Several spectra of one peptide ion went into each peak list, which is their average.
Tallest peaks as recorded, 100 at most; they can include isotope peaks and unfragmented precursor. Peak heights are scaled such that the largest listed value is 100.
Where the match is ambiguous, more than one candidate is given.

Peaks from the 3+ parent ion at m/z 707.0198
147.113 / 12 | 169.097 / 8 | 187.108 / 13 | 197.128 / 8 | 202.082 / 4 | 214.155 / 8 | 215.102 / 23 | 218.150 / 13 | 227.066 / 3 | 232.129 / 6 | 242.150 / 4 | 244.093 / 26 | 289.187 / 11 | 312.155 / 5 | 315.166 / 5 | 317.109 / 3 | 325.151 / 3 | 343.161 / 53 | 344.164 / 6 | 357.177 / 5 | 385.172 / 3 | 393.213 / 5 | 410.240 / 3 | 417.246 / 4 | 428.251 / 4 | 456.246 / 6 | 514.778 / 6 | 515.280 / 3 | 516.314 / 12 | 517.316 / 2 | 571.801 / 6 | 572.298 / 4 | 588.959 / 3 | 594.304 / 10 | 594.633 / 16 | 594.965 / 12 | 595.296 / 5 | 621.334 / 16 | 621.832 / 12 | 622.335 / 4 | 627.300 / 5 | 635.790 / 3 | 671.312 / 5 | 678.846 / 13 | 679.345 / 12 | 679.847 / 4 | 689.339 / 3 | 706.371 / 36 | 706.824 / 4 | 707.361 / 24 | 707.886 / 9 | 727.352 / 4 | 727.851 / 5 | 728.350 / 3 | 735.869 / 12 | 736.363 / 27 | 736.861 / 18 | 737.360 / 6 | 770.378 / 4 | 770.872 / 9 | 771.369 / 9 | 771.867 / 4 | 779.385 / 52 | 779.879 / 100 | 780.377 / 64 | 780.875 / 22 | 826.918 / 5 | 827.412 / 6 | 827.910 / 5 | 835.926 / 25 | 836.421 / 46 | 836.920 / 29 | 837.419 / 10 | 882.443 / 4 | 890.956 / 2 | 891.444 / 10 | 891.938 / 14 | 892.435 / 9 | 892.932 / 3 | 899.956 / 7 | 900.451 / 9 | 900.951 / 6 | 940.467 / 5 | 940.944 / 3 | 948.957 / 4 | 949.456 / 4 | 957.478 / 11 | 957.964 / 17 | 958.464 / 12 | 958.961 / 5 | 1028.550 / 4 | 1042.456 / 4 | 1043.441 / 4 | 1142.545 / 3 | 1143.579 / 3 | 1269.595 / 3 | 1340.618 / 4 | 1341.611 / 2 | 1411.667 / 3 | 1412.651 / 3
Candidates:
1. VDQLSNDVNAM[Oxidation]R[Trimethyl]SDVQAAK, probability 0.99
Chemical formula: C86H147N27O33S; Theoretical neutral mass: 2118.0375 Da; Share of listed intensity explained: 33%; Protein: Major outer membrane lipoprotein Lpp (lpp, P69776); Protein positions: 41-59; Protein's organism: Escherichia coli; Residues whose order the peaks leave open: V1-D2, S5-D14
Peak identities: 147.113 is y1, 187.108 is a2, 215.102 is b2, 218.150 is y2, 289.187 is y3, 315.166 is a3, 317.109 is internal SND, 325.151 is b3-18, 343.161 is b3, 344.164 is b3 13C, 357.177 is internal DQL, 417.246 is y4, 428.251 is a4, 456.246 is b4, 516.314 is y5, 517.316 is y5 13C, 779.879 is y14-18(2+), 780.377 is y14-18(2+) 13C, 780.875 is y14-18(2+) 13C2

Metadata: The sample was obtained from Escherichia coli. Precursor fragmentation: HCD.